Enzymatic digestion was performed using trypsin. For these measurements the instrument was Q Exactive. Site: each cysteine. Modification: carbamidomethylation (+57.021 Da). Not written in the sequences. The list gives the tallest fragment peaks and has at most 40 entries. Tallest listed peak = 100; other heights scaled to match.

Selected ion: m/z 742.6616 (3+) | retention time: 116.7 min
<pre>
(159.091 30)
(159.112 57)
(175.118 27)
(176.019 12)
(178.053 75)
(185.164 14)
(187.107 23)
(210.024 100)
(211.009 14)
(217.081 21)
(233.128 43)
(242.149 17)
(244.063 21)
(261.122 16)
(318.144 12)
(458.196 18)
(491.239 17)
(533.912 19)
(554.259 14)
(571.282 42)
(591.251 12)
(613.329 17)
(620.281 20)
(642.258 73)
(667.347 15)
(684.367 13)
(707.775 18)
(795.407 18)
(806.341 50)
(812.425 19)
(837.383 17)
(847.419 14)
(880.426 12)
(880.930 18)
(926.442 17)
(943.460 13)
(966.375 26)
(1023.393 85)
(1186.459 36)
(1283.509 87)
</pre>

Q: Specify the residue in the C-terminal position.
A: Arginine, written R.

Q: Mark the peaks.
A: y(1)+ 175.118, y(4)+ 491.239, y(5)+ 620.281, y(7)+ 806.341, y(8)+ 966.375, y(9)+ 1023.393, y(10)+ 1186.459, y(11)+ 1283.509, y(11)++ 642.258, y(12)++ 707.775, b(4)+ 458.196, b(5)+ 571.282, b(6)+ 684.367, b(7)+ 812.425, b(8)+ 943.460, b(5)-NH3+ 554.259, b(6)-NH3+ 667.347, b(7)-NH3+ 795.407, b(8)-NH3+ 926.442, int PY-CO 233.128, int LQ 242.149, int PY 261.122, int PYG 318.144

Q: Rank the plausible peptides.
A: NTQNLLQMPYGCGEQ(deam)NMAR
Confidence in the match: fairly confident, 90%
Other candidates: NTQNLLQMPYGCGEQN(deam)MAR [doubtful, 10%]

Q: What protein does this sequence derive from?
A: Alpha-2-macroglobulin (A2M, Q7SIH1, Bos taurus), residues 998 to 1016.

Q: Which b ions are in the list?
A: b4, b5, b6, b7 and b8.

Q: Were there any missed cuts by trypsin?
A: None were missed.